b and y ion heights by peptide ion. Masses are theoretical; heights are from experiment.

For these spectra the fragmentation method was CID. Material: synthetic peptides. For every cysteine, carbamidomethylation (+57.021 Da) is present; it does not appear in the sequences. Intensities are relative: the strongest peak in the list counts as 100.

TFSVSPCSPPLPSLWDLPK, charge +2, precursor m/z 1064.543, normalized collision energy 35
336.155: 1 b3; 357.250: 3 y3; 435.224: 1 b4; 472.277: 4 y4; 522.256: 4 b5; 583.334: 1 y10^2;
619.309: 1 b6; 631.861: 6 y11^2; 658.356: 8 y5; 675.377: 1 y12^2; 755.392: 1 y13^2; 771.440: 2 y6;
779.339: 2 b7; 803.919: 81 y14^2; 858.472: 1 y7; 866.371: 12 b8; 896.969: 6 y16^2; 940.485: 15 y17^2;
955.525: 57 y8; 963.424: 2 b9; 1014.019: 1 y18^2; 1068.609: 1 y9; 1165.662: 9 y10; 1173.561: 25 b11;
1262.714: 100 y11; 1270.614: 1 b12; 1349.746: 17 y12; 1357.646: 1 b13; 1470.730: 6 b14; 1509.777: 3 y13;
1606.830: 61 y14; 1656.809: 4 b15; 1693.862: 12 y15; 1771.836: 5 b16; 1792.930: 1 y16; 1879.962: 1 y17;
1884.920: 11 b17; 1981.973: 1 b18

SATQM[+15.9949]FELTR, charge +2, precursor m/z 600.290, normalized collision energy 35
175.119: 2 y1; 260.124: 3 b3; 276.167: 14 y2; 333.184: 1 y5^2; 388.183: 1 b4; 389.251: 19 y3;
406.702: 1 y6^2; 470.731: 14 y7^2; 518.293: 14 y4; 521.255: 100 y8^2; 535.218: 8 b5; 556.774: 3 y9^2;
665.362: 24 y5; 682.286: 4 b6; 811.329: 7 b7; 812.397: 26 y6; 924.413: 9 b8; 940.456: 12 y7;
1025.461: 7 b9; 1041.503: 7 y8

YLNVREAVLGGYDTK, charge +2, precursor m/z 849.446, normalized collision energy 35
248.160: 12 y2; 277.155: 2 b2; 363.187: 8 y3; 377.193: 1 y7^2; 391.198: 5 b3; 462.245: 2 y9^2;
473.261: 1 b8^2; 490.266: 2 b4; 526.251: 5 y4; 529.803: 1 b9^2; 558.314: 1 b10^2; 583.272: 8 y5;
604.817: 4 y11^2; 640.294: 37 y6; 646.367: 8 b5; 654.351: 3 y12^2; 668.356: 2 b12^2; 711.373: 14 y13^2;
725.870: 2 b13^2; 753.378: 35 y7; 767.915: 6 y14^2; 775.410: 12 b6; 776.394: 7 b14^2; 852.446: 1 y8;
923.483: 7 y9; 945.515: 45 b8; 1052.526: 7 y10; 1058.599: 59 b9; 1115.621: 15 b10; 1172.642: 10 b11;
1208.627: 5 y11; 1307.695: 6 y12; 1335.706: 15 b12; 1421.738: 3 y13; 1450.733: 100 b13; 1534.822: 2 y14;
1551.780: 11 b14

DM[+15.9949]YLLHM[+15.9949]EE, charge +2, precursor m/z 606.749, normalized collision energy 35
263.070: 35 b2; 277.103: 5 y2; 281.102: 1 y4^2; 394.186: 1 y6^2; 395.184: 1 b6^2; 424.138: 14 y3;
426.133: 50 b3; 468.701: 8 b7^2; 475.718: 7 y7^2; 533.223: 100 b8^2; 539.217: 47 b4; 549.236: 13 y8^2;
561.197: 95 y4; 652.301: 42 b5; 674.281: 81 y5; 787.365: 45 y6; 789.360: 15 b6; 936.395: 10 b7;
950.429: 90 y7; 1065.438: 24 b8

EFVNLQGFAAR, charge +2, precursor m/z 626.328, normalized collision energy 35
246.156: 13 y2; 261.145: 1 y5^2; 277.118: 9 b2; 317.193: 34 y3; 325.174: 1 y6^2; 376.187: 6 b3;
381.716: 1 y7^2; 438.738: 11 y8^2; 464.262: 13 y4; 488.272: 20 y9^2; 490.230: 4 b4; 521.283: 100 y5;
561.806: 3 y10^2; 603.314: 22 b5; 649.342: 87 y6; 731.372: 17 b6; 762.426: 24 y7; 788.394: 3 b7;
876.469: 47 y8; 935.462: 8 b8; 975.537: 21 y9; 1006.499: 7 b9; 1077.536: 6 b10; 1122.605: 1 y10

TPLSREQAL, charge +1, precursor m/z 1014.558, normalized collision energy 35
312.192: 9 b3; 399.224: 5 b4; 460.240: 1 y4; 555.325: 44 b5; 616.341: 22 y5; 684.367: 65 b6;
703.373: 63 y6; 812.426: 32 b7; 816.457: 90 y7; 883.463: 100 b8; 913.510: 30 y8

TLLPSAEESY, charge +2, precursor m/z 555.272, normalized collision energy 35
182.081: 43 y1; 215.139: 29 b2; 269.113: 12 y2; 328.223: 38 b3; 398.156: 12 y3; 425.276: 6 b4;
512.308: 11 b5; 527.198: 60 y4; 583.345: 32 b6; 598.235: 8 y5; 685.268: 4 y6; 712.388: 17 b7;
782.320: 100 y7; 841.430: 20 b8; 895.404: 7 y8; 928.462: 59 b9

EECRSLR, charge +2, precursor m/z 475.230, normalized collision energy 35
175.119: 36 y1; 259.092: 8 b2; 266.172: 1 y4^2; 288.116: 17 b4^2; 288.203: 17 y2; 346.187: 100 y5^2;
375.235: 20 y3; 388.174: 6 b6^2; 410.708: 48 y6^2; 419.123: 5 b3; 531.336: 4 y4; 575.224: 9 b4;
662.256: 5 b5; 691.367: 7 y5; 775.340: 18 b6; 820.409: 2 y6

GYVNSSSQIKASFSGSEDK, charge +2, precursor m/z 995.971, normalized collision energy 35
320.160: 3 b3; 391.182: 1 y3; 434.203: 2 b4; 464.206: 4 y9^2; 478.214: 7 y4; 521.235: 7 b5;
528.254: 6 y10^2; 532.772: 2 b10^2; 535.236: 20 y5; 568.291: 2 b11^2; 608.267: 2 b6; 622.268: 46 y6;
685.341: 4 b13^2; 692.341: 3 y13^2; 695.299: 1 b7; 735.857: 11 y14^2; 757.368: 12 b15^2; 769.336: 38 y7;
779.373: 27 y15^2; 823.358: 9 b8; 836.395: 61 y16^2; 856.368: 66 y8; 865.405: 12 b17^2; 885.929: 63 y17^2;
922.919: 15 b18^2; 927.405: 100 y9; 936.442: 28 b9; 967.461: 3 y18^2; 1055.500: 84 y10; 1064.537: 6 b10;
1135.574: 36 b11; 1168.584: 42 y11; 1222.606: 18 b12; 1296.643: 10 y12; 1369.675: 18 b13; 1383.675: 20 y13;
1456.707: 7 b14; 1470.707: 15 y14; 1513.728: 3 b15; 1557.739: 13 y15; 1600.760: 2 b16; 1671.782: 11 y16;
1729.803: 11 b17; 1770.850: 1 y17; 1844.830: 10 b18

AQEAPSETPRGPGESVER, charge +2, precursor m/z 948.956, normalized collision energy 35
304.162: 1 y2; 329.146: 4 b3; 400.183: 1 b4; 403.230: 1 y3; 490.262: 18 y4; 493.754: 1 y9^2;
497.235: 1 b5; 534.259: 2 b10^2; 542.281: 4 y10^2; 592.805: 14 y11^2; 611.297: 1 b12^2; 619.305: 1 y5;
639.807: 1 b13^2; 657.326: 2 y12^2; 676.326: 1 y6; 700.842: 2 y13^2; 704.329: 1 b14^2; 713.310: 4 b7;
749.368: 15 y14^2; 773.379: 11 y7; 784.887: 100 y15^2; 797.379: 1 b16^2; 814.358: 2 b8; 830.400: 21 y8;
849.408: 8 y16^2; 861.900: 1 b17^2; 911.411: 2 b9; 913.437: 4 y17^2; 986.501: 1 y9; 1067.512: 17 b10;
1083.554: 4 y10; 1124.533: 6 b11; 1184.602: 7 y11; 1221.586: 1 b12; 1278.607: 1 b13; 1313.644: 1 y12;
1400.676: 1 y13; 1407.650: 24 b14; 1494.682: 1 b15; 1497.729: 1 y14; 1568.766: 1 y15; 1593.750: 1 b16;
1697.809: 1 y16; 1722.793: 15 b17

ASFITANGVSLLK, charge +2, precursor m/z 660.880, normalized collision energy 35
260.197: 6 y2; 306.145: 10 b3; 373.281: 8 y3; 401.245: 1 y8^2; 419.229: 17 b4; 451.769: 1 y9^2;
460.313: 39 y4; 508.311: 3 y10^2; 520.277: 13 b5; 559.381: 6 y5; 581.845: 30 y11^2; 591.314: 11 b6;
616.403: 21 y6; 625.361: 3 y12^2; 705.357: 4 b7; 730.446: 36 y7; 762.378: 3 b8; 801.483: 47 y8;
861.446: 15 b9; 902.531: 100 y9; 948.479: 4 b10; 1015.615: 20 y10; 1061.563: 4 b11; 1162.683: 2 y11;
1174.647: 18 b12; 1249.715: 1 y12

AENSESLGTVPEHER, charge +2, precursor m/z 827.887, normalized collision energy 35
304.162: 2 y2; 315.130: 1 b3; 402.162: 1 b4; 441.220: 6 y3; 531.205: 3 b5; 562.788: 1 y10^2;
570.263: 3 y4; 618.237: 2 b6; 627.310: 1 y11^2; 667.316: 100 y5; 670.826: 2 y12^2; 676.310: 1 b13^2;
727.847: 9 y13^2; 731.321: 3 b7; 766.384: 17 y6; 788.342: 3 b8; 792.368: 3 y14^2; 867.432: 8 y7;
889.390: 2 b9; 924.453: 40 y8; 988.458: 5 b10; 1037.537: 9 y9; 1085.511: 1 b11; 1124.569: 14 y10;
1214.554: 1 b12; 1253.612: 3 y11; 1340.644: 1 y12; 1351.612: 2 b13; 1454.687: 1 y13; 1480.655: 1 b14